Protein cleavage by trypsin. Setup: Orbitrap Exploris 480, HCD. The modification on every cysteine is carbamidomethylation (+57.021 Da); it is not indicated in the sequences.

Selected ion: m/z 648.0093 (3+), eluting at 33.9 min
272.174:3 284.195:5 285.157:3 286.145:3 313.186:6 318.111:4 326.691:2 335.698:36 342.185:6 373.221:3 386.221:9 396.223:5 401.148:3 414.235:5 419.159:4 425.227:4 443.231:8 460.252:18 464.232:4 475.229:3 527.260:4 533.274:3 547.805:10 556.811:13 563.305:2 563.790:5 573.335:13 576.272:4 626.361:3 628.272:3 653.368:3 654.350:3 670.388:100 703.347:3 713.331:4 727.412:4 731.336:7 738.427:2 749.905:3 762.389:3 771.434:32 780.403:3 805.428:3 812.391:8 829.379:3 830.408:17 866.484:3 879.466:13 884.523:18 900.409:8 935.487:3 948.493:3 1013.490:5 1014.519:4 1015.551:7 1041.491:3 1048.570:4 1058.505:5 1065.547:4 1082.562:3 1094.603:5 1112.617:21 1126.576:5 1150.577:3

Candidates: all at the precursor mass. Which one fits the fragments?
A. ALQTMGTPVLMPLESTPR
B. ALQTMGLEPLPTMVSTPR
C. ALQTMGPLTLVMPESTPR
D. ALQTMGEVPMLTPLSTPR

The answer is D, ALQTMGEVPMLTPLSTPR.

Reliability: confident
Peak assignments: [(272.174, "y2"), (313.186, "b3"), (318.111, "internal MGE"), (326.691, "y6-H2O^2"), (335.698, "y6^2"), (342.185, "internal PML"), (373.221, "y3"), (386.221, "y7^2"), (396.223, "b4-H2O"), (414.235, "b4"), (419.159, "internal TMGE"), (443.231, "y4-NH3"), (460.252, "y4"), (527.260, "b5-H2O"), (547.805, "y10-H2O^2"), (556.811, "y10^2"), (573.335, "y5"), (653.368, "y6-NH3"), (670.388, "y6"), (703.347, "a7"), (713.331, "b7-H2O"), (731.336, "b7"), (771.434, "y7"), (812.391, "b8-H2O"), (830.408, "b8"), (879.466, "y16^2"), (884.523, "y8"), (1015.551, "y9"), (1041.491, "b10-NH3"), (1058.505, "b10"), (1094.603, "y10-H2O"), (1112.617, "y10")]